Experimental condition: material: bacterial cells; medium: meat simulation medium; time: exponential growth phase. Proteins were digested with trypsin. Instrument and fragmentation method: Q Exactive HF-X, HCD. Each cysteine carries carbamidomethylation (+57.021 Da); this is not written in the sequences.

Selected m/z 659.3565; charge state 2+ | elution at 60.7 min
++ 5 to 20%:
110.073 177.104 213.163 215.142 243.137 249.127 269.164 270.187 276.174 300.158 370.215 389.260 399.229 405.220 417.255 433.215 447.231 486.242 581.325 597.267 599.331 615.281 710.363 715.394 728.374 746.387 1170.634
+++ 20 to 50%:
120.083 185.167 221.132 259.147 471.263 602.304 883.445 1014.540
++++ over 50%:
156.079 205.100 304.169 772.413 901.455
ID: FGVIEGLMTTIH - near certain
Modifications: none
Elemental formula: C60H96N14O17S
Intensity explained: 81%
Bond coverage: 11 of 11
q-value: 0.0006
Protein match: Glyceraldehyde-3-phosphate dehydrogenase (gap, A0A2R7ZY66)
Protein positions: 167-178
Organism: Carnobacterium divergens
Residues the ladder does not order: none
Annotated peaks: 156.079 y1; 269.164 y2; 370.215 y3; 471.263 y4; 602.304 y5; 715.394 y6; 772.413 y7; 901.455 y8; 1014.540 y9; 1170.634 y11; 205.100 b2; 304.169 b3; 417.255 b4; 883.445 y8-H2O; 177.104 a2; 276.174 a3; 389.260 a4; 185.167 int VI-CO; 213.163 int VI; 215.142 int TI; 243.137 int IE; 270.187 int GVI; 300.158 int IEG; 399.229 int GVIE; 447.231 int LMTT; 110.073 imm. H; 120.083 imm. F